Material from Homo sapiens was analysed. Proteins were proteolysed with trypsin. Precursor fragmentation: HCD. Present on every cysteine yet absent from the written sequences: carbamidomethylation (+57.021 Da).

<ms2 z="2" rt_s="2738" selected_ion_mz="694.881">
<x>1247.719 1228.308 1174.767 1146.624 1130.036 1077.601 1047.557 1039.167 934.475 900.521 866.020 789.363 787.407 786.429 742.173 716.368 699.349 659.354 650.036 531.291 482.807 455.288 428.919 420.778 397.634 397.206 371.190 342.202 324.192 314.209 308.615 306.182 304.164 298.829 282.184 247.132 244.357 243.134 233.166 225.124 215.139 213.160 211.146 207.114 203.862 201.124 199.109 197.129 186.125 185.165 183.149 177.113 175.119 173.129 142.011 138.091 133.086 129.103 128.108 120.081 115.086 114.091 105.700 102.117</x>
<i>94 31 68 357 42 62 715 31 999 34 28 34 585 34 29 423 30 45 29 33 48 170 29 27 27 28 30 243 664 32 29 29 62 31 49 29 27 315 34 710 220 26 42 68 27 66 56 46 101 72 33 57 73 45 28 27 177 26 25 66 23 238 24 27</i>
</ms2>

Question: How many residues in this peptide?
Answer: Peptide length = 12 residues.

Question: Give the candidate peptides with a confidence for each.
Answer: (+42.01)-VTVLFAGQNIER
Estimated confidence: very strong
Other contenders: none

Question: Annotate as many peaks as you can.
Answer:
934.475,y8
1047.557,y9
225.124,b2-H2O
324.192,b3-H2O
787.407,y7
716.368,y6
1146.624,y10
243.134,b2
342.202,b3
114.091,a1
215.139,a2
455.288,b4
175.119,y1
185.165,int. VL-CO
120.081,imm(F)
201.124,int. TV
304.164,y2
659.354,y5
173.129,int. TV-CO
531.291,y4
314.209,a3
699.349,y6-NH3
213.160,int. VL

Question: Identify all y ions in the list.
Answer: y1, y2, y4, y5, y6, y7, y8, y9 and y10.

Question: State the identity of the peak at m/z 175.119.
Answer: Peak at m/z 175.119, assigned y1: the last residue (R), charge 1+.

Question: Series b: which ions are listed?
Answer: b2, b3 and b4.